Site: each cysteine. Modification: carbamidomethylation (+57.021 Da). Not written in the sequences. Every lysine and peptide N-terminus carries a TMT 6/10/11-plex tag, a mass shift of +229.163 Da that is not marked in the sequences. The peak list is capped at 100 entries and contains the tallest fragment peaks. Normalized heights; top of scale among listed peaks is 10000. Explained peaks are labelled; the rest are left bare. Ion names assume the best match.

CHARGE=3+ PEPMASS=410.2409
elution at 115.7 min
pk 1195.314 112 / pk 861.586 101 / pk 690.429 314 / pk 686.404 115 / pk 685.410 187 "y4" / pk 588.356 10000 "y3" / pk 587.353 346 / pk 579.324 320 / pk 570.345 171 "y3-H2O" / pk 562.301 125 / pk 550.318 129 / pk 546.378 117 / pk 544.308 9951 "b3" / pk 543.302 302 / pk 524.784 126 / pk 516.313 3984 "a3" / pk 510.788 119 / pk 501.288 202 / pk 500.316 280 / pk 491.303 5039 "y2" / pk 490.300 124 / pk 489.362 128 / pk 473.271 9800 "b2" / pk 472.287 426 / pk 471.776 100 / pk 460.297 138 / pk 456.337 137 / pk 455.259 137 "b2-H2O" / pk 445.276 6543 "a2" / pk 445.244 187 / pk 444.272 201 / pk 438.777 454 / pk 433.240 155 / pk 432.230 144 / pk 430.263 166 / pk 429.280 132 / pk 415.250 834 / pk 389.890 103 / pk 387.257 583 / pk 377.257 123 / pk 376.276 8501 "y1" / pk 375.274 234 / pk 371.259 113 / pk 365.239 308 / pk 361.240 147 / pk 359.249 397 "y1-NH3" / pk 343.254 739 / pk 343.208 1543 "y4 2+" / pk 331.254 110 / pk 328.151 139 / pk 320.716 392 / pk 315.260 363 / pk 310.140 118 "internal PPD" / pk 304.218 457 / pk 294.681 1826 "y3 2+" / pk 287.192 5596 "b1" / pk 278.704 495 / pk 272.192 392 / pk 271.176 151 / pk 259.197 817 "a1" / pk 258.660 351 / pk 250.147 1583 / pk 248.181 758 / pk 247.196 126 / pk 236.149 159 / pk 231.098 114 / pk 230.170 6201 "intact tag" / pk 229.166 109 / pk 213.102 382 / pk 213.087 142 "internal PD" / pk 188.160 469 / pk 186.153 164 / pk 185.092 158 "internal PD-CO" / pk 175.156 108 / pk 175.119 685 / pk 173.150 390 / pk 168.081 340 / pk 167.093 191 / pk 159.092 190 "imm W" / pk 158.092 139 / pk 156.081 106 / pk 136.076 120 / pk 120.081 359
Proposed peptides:
#1 GWAPPDK (prob. 99%)
Modified residues: only the fixed ones
Chemical formula: C52[13C]8H91N11[15N]2O14
Matched intensity: 80%
Protein's organism: Homo sapiens
Observed mass: 1227.701 Da
Residues the ladder does not order: none

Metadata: Source species: Homo sapiens. Sample details: material: lung tissue; clinical group: never-smoker lung adenocarcinoma without EGFR or ALK alteration; extract: tryptic peptides, high-pH reversed-phase fraction, global proteome; fraction: 5. The protein sample was treated with trypsin for digestion. Instrument and fragmentation method: Q Exactive, HCD.